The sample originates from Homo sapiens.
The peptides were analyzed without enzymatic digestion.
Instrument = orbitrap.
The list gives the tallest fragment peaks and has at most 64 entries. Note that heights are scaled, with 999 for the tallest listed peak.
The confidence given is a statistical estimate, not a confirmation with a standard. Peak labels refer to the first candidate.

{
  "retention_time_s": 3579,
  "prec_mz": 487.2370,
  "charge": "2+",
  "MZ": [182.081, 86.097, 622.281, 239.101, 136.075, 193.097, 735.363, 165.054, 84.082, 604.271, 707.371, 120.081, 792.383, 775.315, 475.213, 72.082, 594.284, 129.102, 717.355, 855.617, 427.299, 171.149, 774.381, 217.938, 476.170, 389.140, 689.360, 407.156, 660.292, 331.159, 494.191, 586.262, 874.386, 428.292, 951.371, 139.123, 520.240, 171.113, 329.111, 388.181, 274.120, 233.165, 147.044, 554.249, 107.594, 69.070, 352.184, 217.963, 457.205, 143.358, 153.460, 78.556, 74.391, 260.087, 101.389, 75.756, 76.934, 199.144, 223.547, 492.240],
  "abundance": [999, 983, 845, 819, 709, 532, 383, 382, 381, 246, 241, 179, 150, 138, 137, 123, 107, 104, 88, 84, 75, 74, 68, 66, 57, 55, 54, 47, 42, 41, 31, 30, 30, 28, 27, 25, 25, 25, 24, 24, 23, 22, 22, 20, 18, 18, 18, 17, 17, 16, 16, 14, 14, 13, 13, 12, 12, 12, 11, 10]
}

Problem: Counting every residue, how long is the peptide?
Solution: Number of residues: 9.

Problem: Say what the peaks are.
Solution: y1 (182.08) | y2 (239.10) | y3 (352.18) | b3 (331.16) | b4 (388.18) | b5 (475.21) | b6 (622.28) | b7 (735.36) | b8 (792.38) | b5-H2O (457.21) | b6-H2O (604.27) | b7-H2O (717.36) | b8-H2O (774.38) | a6 (594.28) | a7 (707.37) | int(IG) (171.11) | int(SDG) (260.09) | int(DGSF) (407.16) | imm. K-NH3 (84.08) | imm. L/I (86.10) | imm. F (120.08) | imm. Y (136.08)

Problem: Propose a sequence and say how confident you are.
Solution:
1) KSDGSFIGY (prob. 99%)

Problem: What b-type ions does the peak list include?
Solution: b3, b4, b5, b6, b7 and b8.

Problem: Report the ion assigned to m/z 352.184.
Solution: The peak at m/z 352.184 is the ion y3, which here means the last 3 residues (IGY), charge 1+.